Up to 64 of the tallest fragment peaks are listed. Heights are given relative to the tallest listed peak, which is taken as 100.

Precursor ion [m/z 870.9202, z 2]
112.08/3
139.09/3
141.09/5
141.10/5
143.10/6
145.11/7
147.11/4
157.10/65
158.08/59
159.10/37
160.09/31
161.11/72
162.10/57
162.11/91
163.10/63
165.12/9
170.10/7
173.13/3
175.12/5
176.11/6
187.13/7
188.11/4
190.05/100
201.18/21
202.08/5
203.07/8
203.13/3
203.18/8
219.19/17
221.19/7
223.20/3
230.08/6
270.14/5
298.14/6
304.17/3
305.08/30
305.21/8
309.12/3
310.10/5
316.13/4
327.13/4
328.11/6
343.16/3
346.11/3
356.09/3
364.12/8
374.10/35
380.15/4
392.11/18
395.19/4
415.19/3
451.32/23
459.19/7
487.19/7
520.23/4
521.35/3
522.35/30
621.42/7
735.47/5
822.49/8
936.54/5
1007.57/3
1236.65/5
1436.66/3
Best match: (ac)-M(ox)DSINDANSNVAK(itraq8) (0.99)
Mods: acetylation on the N-terminus, oxidation on M1 and an iTRAQ 8-plex tag on K13
Bond coverage: 11 of 12
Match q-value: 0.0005
Protein's organism: Phaeodactylum tricornutum
Precursor neutral mass: 1739.826 Da
Peak annotations:
451.32	y1
522.35	y2
621.42	y3
735.47	y4
822.49	y5
936.54	y6
1007.57	y7
1236.65	y9
190.05	b1
305.08	b2
392.11	b3
328.11	b3-CH4SO
374.10	b3-H2O
487.19	b4-H2O
364.12	a3
316.13	internal-NSN
343.16	internal-IND
415.19	internal-NSNV
305.21	intact tag

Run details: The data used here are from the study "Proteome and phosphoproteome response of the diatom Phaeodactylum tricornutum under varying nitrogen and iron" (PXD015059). The material is from Phaeodactylum tricornutum. Experimental condition: material: cells. Proteins were cut into peptides with trypsin. Spectra from LTQ Orbitrap Velos.